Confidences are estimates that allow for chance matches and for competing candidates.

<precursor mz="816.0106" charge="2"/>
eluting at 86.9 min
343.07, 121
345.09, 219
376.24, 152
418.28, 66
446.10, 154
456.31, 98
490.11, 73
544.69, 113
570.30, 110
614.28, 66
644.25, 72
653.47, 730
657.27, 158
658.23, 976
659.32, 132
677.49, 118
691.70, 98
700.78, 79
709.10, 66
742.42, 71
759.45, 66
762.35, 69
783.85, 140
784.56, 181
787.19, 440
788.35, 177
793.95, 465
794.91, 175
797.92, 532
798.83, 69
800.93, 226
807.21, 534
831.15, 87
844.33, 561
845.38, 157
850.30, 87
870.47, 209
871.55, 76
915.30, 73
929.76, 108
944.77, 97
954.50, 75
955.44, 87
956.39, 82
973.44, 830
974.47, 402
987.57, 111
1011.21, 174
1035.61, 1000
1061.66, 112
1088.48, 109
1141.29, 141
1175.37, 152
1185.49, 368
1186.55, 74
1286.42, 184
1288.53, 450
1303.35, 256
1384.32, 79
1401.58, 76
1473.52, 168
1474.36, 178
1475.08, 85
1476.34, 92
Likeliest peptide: [TMT6plex]-ILNSPTVTSIK[TMT6plex] [99%]
Calculated mass: 1630.0071 Da
Precursor mass error: -0.3 ppm
Bonds covered: 6 of 10
Order not shown by the fragments: P5-V7, T8-I10
Fragment ions:
  376.24 y1
  677.49 y4
  974.47 y7
  1061.66 y8
  1175.37 y9
  1288.53 y10
  343.07 b1
  456.31 b2
  570.30 b3
  657.27 b4
  954.50 b7
  759.45 y5-17
  807.21 precursor-18^2+

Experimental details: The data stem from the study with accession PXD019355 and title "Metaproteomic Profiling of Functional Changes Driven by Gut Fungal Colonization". Sample from Mus musculus. Digestion: trypsin. The measurements used Orbitrap Fusion Lumos as the mass spectrometer and CID for fragmentation. Fragment masses are of low resolution, good to about 0.5 m/z.